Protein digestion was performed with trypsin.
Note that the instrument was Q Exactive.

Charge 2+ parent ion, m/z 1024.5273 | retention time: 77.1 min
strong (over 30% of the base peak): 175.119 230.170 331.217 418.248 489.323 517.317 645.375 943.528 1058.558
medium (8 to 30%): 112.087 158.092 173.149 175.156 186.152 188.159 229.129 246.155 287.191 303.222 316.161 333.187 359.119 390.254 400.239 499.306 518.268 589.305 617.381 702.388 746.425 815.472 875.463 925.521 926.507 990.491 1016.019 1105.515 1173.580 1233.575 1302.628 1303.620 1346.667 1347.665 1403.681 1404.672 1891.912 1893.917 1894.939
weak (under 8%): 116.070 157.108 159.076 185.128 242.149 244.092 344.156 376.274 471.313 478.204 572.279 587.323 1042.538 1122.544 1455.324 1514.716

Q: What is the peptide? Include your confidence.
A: [+229.1629]-TSVQTEDDQLIAGQSAR
Conf.: very high, 99%

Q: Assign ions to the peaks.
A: y1 at 175.119 | y2 at 246.155 | y3 at 333.187 | y5 at 518.268 | y6 at 589.305 | y7 at 702.388 | y8 at 815.472 | y9 at 943.528 | y10 at 1058.558 | y11 at 1173.580 | y12 at 1302.628 | y13 at 1403.681 | b1 at 331.217 | b2 at 418.248 | b3 at 517.317 | b4 at 645.375 | b5 at 746.425 | b6 at 875.463 | b7 at 990.491 | b8 at 1105.515 | b9 at 1233.575 | b10 at 1346.667 | y1-H2O at 157.108 | y1-NH3 at 158.092 | y2-NH3 at 229.129 | y3-NH3 at 316.161 | y6-NH3 at 572.279 | y9-H2O at 925.521 | y9-NH3 at 926.507 | y14-NH3 at 1514.716 | b2-H2O at 400.239 | b3-H2O at 499.306 | a1 at 303.222 | a2 at 390.254 | a3 at 489.323 | a4 at 617.381 | precursor-NH3++ at 1016.019 | int SA at 159.076 | int IA at 185.128 | int QL at 242.149 | int DQ at 244.092 | int AGQS at 344.156 | int DDQ at 359.119 | imm R-NH3 at 112.087 | tag ion at 230.170 | b10 M+1 at 1347.665

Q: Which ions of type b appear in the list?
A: b1, b2, b3, b4, b5, b6, b7, b8, b9 and b10.